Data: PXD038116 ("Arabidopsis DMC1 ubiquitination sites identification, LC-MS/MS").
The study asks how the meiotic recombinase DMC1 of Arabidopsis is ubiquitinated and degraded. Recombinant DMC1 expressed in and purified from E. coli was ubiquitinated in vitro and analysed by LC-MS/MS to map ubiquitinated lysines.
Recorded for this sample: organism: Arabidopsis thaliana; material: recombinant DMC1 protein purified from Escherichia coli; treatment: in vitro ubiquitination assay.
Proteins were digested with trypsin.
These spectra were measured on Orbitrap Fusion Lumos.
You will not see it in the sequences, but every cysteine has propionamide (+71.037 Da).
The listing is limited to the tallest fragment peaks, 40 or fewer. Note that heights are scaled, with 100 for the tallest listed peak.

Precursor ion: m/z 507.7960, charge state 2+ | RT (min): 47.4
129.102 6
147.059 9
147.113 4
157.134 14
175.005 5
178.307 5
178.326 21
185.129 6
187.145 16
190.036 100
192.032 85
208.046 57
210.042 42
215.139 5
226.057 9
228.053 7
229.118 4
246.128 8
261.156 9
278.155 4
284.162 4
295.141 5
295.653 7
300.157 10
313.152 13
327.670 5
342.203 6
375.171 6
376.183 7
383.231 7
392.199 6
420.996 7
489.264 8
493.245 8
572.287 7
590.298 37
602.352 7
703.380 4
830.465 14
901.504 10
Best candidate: LADLLLDNK 90%
Precursor mass error: +1.7 ppm
Interpreted peaks: 129.102 is y1-H2O, 147.113 is y1, 157.134 is a2, 185.129 is b2, 261.156 is y2, 300.157 is b3, 376.183 is y3, 489.264 is y4, 602.352 is y5, 830.465 is y7, 901.504 is y8